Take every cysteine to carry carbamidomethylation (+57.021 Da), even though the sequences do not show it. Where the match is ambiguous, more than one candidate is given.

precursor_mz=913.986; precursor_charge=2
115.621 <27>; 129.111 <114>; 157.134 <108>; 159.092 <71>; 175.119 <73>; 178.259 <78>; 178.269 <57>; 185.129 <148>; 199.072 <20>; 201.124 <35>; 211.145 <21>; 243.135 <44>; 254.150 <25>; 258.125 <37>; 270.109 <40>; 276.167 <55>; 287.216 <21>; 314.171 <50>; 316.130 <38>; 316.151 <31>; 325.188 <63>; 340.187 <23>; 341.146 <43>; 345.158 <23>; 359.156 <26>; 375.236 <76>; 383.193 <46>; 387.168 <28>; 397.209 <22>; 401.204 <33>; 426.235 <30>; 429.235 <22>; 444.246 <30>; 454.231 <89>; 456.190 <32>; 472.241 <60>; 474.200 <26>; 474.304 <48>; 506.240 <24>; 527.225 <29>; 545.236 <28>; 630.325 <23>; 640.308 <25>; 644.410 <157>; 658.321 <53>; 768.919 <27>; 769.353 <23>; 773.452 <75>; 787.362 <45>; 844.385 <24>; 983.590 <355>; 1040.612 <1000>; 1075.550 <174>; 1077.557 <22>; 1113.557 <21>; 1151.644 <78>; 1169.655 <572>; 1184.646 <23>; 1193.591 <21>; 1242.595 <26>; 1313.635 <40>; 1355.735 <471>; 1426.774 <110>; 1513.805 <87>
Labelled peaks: 175.12 y1, 276.17 y2, 375.24 y3, 474.30 y4, 644.41 y6, 773.45 y7, 983.59 y9, 1040.61 y10, 1169.66 y11, 1355.74 y12, 1426.77 y13, 1513.81 y14, 185.13 b2, 314.17 b3, 401.20 b4, 472.24 b5, 658.32 b6, 787.36 b7, 844.39 b8, 1151.64 y11-H2O, 383.19 b4-H2O, 454.23 b5-H2O, 640.31 b6-H2O, 769.35 b7-H2O, 157.13 a2, 444.25 a5, 630.33 a6, 201.12 VT internal, 211.15 PI internal, 243.14 LE internal, 258.13 AW internal, 316.13 WE internal, 340.19 PIE internal, 345.16 SAW internal, 387.17 AWE internal, 397.21 EGPI internal, 474.20 ESAW internal, 159.09 Imm-W
Peptide call: ALESAWEGPIEGLVVTR (confidence 0.99)
Elemental formula: C82H131N21O26 | Calculated monoisotopic mass: 1825.9574 Da | Intensity explained: 80% | Backbone bonds with an ion: 13 of 16 | From protein: Hydroxypyruvate reductase protein (ttuD, Q2K997) | Protein positions: 54-70 | Species: Rhizobium etli | Residues the ladder does not order: A1-L2, P9-I10, G12-L13

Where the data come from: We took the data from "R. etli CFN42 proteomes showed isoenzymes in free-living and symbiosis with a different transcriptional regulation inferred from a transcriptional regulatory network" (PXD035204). Sample species: Rhizobium etli CFN 42. Sample details: strain: CFN42; material: free-living cells; setting: free-living culture; time: 6 h growth; medium: minimal medium with ammonium chloride and succinate. The peptides come from proteins digested with trypsin. Mass spectrometer LTQ, fragmentation HCD.